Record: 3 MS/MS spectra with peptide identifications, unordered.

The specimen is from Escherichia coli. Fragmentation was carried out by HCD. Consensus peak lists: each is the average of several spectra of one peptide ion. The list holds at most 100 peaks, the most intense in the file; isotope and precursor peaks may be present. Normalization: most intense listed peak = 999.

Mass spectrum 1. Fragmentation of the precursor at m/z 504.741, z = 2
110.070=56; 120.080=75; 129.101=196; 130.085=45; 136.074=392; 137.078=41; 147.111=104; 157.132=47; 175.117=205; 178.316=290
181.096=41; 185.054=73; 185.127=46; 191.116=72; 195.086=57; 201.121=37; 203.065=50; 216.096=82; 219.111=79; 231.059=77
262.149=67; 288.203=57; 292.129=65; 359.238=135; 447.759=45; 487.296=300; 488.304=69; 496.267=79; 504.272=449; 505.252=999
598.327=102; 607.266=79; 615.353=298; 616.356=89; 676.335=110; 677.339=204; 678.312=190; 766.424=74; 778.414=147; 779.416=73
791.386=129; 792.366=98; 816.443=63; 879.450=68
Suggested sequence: DDYQQALR (99%)
Mods: none | Elemental formula: C42H65N13O16 | Matched intensity: 36%
Annotation: y1 = 175.117; y2 = 288.203; y3 = 359.238; y4 = 487.296; y5 = 615.353; y6 = 778.414; b2 = 231.059; y5-NH3 = 598.327; a2 = 203.065; AL-CO internal = 157.132; AL internal = 185.127; YQ internal = 292.129; immonium Y = 136.074; immonium Y 13C = 137.078; y4 13C = 488.304; y5 13C = 616.356; y6 13C = 779.416

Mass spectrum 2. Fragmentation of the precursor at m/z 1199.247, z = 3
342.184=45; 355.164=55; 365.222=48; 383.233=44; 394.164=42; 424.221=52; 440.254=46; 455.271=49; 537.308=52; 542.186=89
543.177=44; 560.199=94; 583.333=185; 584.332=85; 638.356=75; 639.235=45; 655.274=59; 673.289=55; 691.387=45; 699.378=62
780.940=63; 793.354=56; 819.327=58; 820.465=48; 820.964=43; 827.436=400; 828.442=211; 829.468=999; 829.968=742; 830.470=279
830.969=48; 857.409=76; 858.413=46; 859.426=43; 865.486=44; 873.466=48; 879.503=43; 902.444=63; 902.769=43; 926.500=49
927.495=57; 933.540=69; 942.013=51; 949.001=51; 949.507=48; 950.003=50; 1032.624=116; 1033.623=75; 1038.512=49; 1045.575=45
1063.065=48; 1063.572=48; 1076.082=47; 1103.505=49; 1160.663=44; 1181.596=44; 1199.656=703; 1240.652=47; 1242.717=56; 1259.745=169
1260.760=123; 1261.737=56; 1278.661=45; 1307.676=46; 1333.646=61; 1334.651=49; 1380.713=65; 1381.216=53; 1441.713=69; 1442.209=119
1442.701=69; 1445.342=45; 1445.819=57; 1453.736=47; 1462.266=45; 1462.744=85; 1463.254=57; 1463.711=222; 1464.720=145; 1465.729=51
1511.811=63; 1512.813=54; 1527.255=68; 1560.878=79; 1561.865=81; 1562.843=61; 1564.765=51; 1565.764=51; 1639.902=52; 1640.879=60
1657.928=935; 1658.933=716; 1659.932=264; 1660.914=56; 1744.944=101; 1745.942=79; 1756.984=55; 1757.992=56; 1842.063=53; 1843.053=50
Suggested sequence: DDNNTLYFYNWTEYVPPGLLEQFTKETGIK (90%)
Mods: none | Elemental formula: C167H239N37O52 | Matched intensity: 50%
Annotation: y14 = 1560.878; y14 2+ = 780.940; y15 = 1657.928; y15 2+ = 829.468; y16 = 1756.984; y23 2+ = 1380.713; b5 = 560.199; b6 = 673.289; y11-H2O 2+ = 638.356; y13-H2O = 1445.819; y15-H2O = 1639.902; y15-H2O 2+ = 820.465; y24-NH3 2+ = 1453.736; b5-H2O = 542.186; b5-NH3 = 543.177; b6-H2O = 655.274; b7-NH3 = 819.327; PPGL internal = 365.222; TEY internal = 394.164; LYF internal = 424.221; y15-H2O 2+ 13C = 820.964; y15 2+ 13C = 829.968; y15 2+ 13C2 = 830.470; y15 2+ 13C3 = 830.969; y23 2+ 13C = 1381.216; y14 13C = 1561.865; y14 13C2 = 1562.843; y15-H2O 13C = 1640.879; y15 13C = 1658.933; y15 13C2 = 1659.932; y15 13C3 = 1660.914; y16 13C = 1757.992

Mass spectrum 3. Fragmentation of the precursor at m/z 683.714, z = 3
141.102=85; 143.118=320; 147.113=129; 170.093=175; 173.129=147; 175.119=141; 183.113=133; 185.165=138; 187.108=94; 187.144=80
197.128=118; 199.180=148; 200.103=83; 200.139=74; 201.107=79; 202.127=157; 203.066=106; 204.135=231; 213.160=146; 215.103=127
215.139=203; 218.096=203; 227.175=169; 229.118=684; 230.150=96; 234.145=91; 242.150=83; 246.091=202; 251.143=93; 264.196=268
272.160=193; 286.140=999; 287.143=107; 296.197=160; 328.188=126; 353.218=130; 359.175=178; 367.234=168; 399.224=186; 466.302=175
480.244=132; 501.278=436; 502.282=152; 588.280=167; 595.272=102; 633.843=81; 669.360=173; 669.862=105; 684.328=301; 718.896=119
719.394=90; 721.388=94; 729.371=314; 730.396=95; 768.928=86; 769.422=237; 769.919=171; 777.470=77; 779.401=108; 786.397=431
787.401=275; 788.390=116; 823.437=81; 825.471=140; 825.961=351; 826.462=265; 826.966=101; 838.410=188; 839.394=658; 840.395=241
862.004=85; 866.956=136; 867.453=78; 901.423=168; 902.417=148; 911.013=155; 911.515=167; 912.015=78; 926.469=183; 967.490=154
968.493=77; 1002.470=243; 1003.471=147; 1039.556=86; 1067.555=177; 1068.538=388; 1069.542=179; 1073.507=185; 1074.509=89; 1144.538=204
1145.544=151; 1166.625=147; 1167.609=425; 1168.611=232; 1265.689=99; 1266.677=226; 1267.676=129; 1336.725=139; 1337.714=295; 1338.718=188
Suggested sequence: DLGILTVAVVTKPFN[Deamidated]FEGK (99%)
Mods: deamidation on N15 | Elemental formula: C96H153N21O28 | Matched intensity: 45%
Annotation: y1 = 147.113; y2 = 204.135; y4 = 480.244; y5 = 595.272; y7 = 839.394; y8 = 967.490; y9 = 1068.538; y10 = 1167.609; y11 = 1266.677; y11 2+ = 633.843; y12 = 1337.714; y12 2+ = 669.360; y13 2+ = 718.896; y14 2+ = 769.422; y15 2+ = 825.961; y17 2+ = 911.013; b2 = 229.118; b3 = 286.140; b4 = 399.224; y2-NH3 = 187.108; TVA internal = 272.160; b3 13C = 287.143; y12 2+ 13C = 669.862; y13 2+ 13C = 719.394; y14 2+ 13C = 769.919; y15 2+ 13C = 826.462; y15 2+ 13C2 = 826.966; y7 13C = 840.395; y17 2+ 13C = 911.515; y17 2+ 13C2 = 912.015; y8 13C = 968.493; y9 13C = 1069.542; y10 13C = 1168.611; y11 13C = 1267.676; y12 13C = 1338.718